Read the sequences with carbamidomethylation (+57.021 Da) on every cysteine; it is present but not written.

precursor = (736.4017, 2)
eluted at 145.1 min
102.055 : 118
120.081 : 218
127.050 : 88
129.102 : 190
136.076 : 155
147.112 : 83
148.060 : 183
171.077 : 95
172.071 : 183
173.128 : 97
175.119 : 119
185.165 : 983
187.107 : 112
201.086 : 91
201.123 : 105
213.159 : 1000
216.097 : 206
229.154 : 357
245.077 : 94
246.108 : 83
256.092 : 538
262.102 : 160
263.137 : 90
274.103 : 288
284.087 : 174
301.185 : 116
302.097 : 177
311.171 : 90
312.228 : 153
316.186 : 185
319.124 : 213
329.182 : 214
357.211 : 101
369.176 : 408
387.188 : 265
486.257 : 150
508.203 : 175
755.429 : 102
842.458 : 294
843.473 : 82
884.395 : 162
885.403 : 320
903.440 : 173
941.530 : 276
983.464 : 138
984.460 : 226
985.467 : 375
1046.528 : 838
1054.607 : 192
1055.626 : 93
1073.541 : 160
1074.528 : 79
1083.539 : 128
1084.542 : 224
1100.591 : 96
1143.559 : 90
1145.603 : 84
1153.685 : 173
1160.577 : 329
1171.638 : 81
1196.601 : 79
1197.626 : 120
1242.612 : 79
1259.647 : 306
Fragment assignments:
- 102.055: imm. E
- 148.060: y1
- 185.165: a2
- 213.159: b2
- 245.077: y2-NH3
- 262.102: y2
- 302.097: y3-NH3
- 312.228: b3
- 319.124: y3
- 357.211: internal IDK
- 486.257: internal IDKE
- 903.440: y8
- 941.530: b9
- 1054.607: b10
- 1073.541: y10
- 1143.559: y11-NH3
- 1153.685: b11
- 1160.577: y11
- 1242.612: y12-NH3
- 1259.647: y12
Rank 1: VIVSGIDKELVGNE
ID confidence: near certain
Modifications: none; Elemental formula: C64H110N16O23; Calculated mass: 1470.7930 Da; Explained intensity: 38%; Backbone bonds with an ion: 9 of 13; Neutral mass: 1470.789 Da

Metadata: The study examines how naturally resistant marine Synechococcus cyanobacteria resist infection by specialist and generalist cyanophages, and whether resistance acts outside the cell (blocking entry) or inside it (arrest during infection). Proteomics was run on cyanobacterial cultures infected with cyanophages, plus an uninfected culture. Experimental condition: organism: Synechococcus; treatment: cyanophage infection. Proteins were proteolysed with trypsin. Fragment spectra were generated by HCD and measured on Q Exactive.